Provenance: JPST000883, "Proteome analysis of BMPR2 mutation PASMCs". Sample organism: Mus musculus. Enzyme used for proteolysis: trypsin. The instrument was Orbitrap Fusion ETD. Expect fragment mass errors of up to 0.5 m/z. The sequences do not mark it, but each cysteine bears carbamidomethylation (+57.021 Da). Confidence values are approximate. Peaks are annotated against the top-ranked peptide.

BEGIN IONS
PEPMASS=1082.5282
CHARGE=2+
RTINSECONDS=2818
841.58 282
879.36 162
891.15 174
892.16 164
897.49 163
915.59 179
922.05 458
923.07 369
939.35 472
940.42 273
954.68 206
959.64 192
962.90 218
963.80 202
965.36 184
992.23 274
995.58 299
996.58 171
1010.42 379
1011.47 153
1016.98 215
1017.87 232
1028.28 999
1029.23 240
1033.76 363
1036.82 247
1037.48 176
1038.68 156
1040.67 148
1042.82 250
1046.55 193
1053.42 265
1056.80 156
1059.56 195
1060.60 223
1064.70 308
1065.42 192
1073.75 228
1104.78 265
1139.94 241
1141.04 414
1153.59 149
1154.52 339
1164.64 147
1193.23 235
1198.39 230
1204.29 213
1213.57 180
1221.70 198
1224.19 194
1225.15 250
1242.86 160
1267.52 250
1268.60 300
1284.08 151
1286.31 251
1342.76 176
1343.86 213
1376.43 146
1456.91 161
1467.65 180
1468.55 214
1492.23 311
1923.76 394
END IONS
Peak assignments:
b8-H2O: 879.36
b8: 897.49
y7: 939.35
y7 M+1: 940.42
b17 2+: 995.58
b9: 1010.42
b9 M+1: 1011.47
y9: 1154.52
y10: 1267.52
y12: 1467.65
Match: HTESLESLLSKSQEYEQR
Conf.: 0.90
Other possibilities: n/a
Calculated mass: 2163.0444 Da
Mass error: -1.2 ppm
Cleavages seen: 5 of 17
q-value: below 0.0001
Taxon: Mus musculus
Observed mass: 2163.042 Da
Order taken from the database: H1-E6, S7-L8, S10-K11, S12-Q17